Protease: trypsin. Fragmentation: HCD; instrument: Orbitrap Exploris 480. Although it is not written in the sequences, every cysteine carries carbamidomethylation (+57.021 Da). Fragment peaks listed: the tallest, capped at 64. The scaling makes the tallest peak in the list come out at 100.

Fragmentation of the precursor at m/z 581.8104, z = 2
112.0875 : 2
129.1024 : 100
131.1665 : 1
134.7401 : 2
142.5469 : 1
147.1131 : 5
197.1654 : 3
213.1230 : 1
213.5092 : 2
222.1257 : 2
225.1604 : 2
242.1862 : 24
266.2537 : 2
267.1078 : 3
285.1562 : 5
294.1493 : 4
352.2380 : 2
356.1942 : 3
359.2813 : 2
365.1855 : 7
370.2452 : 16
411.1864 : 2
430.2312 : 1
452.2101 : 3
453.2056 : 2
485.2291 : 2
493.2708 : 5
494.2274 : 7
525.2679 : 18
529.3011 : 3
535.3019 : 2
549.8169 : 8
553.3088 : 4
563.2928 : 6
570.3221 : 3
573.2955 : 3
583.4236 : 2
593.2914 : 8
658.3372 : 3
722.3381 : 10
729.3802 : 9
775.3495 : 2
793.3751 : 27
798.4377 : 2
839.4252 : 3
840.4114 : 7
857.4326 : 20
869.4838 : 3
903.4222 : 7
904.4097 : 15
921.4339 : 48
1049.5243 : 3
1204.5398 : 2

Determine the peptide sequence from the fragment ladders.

The precursor at m/z 581.8104 with charge 2+ has a neutral mass of 1161.606 Da.

In the y series, reading runs from the C-terminus and begins at water plus a proton (19.018):
y1 147.1131: +128.0953 = K
y2 294.1493: +147.0362 = M(+15.99)
y3 365.1855: +71.0362 = A
y4 494.2274: +129.0419 = E
y5 593.2914: +99.0640 = V
y6 722.3381: +129.0467 = E
y7 793.3751: +71.0370 = A
y8 921.4339: +128.0588 = Q
y9 1049.5243: +128.0904 = K
Gap from the last y ion to MH+: 113.09 = L/I

Reading from the N-terminal end, the b series starts at a proton (1.007):
b2 242.1862: +241.1789 = a gap, perhaps K + L/I
b3 370.2452: +128.0590 = Q
b5 570.3221: +200.0769 = a gap, perhaps A + E
b7 798.4377: +228.1156 = a gap, perhaps D + L/I, or E + V
Beyond the last b ion, up to the whole peptide (MH+, less water): 346.17 = residues left unassigned

For the matched peptide, IKQAEVEAM(ox)K, the calculated mass is 1161.606 Da. The ladders do not distinguish L from I.

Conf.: high
Peak labels:
147.11 y1
294.15 y2
365.19 y3
494.23 y4
593.29 y5
722.34 y6
793.38 y7
921.43 y8
1049.52 y9
525.27 y9^2+
242.19 b2
370.25 b3
570.32 b5
798.44 b7
129.10 y1-18
430.23 y4-64
529.30 y5-64
658.34 y6-64
729.38 y7-64
857.43 y8-64
903.42 y8-18
904.41 y8-17
452.21 y8-18^2+
493.27 y9-64^2+
225.16 b2-17
352.24 b3-18
573.30 prec-17^2+